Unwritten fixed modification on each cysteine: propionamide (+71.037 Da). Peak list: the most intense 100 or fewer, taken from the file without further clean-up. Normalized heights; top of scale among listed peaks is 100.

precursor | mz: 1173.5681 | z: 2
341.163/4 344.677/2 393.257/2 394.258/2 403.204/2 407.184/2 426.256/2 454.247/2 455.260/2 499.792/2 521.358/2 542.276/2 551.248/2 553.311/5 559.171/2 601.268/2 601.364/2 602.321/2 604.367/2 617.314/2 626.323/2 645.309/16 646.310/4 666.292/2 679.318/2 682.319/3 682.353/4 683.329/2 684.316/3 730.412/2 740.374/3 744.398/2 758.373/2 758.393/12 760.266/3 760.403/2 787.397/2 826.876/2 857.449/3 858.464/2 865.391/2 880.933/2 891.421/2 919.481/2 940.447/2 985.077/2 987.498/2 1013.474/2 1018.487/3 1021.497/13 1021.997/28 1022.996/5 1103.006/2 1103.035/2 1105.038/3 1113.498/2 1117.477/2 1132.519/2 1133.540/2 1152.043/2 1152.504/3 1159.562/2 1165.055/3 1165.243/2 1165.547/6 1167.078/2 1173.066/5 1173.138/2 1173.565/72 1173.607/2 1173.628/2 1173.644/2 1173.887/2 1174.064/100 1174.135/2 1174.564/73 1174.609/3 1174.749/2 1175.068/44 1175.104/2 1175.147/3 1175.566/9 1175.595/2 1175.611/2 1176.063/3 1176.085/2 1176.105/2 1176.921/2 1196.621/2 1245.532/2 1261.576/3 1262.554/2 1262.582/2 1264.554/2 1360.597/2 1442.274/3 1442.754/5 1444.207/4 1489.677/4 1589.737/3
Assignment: [+27.9949]-LYPWGIVEVENQAHCDFVK
Estimated probability: 90%
Mass error: +2.8 ppm
Matched intensity: 20%
Cleavages seen: 10 of 18
Organism: Homo sapiens
Precursor neutral mass: 2345.122 Da
Annotation: internal-PWG (341.16); y3 (393.26); internal-PWGI (454.25); a5 (617.31); b5 (645.31); b5 13C (646.31); y5 (682.32); b6-H2O (740.37); b6 (758.39); b7 (857.45); y8 (1018.49); y17^2 (1021.50); y17^2 13C (1022.00); y18^2 (1103.04); y9 (1132.52); p-NH3^2 (1165.06); p-NH3^2 13C (1165.55); b10-H2O (1196.62); y10 (1261.58); y10 13C (1262.58); y12 (1489.68)

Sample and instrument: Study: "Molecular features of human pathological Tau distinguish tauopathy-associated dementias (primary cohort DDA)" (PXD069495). This one is from Homo sapiens. Enzyme used for proteolysis: trypsin. MS instrument: timsTOF Pro.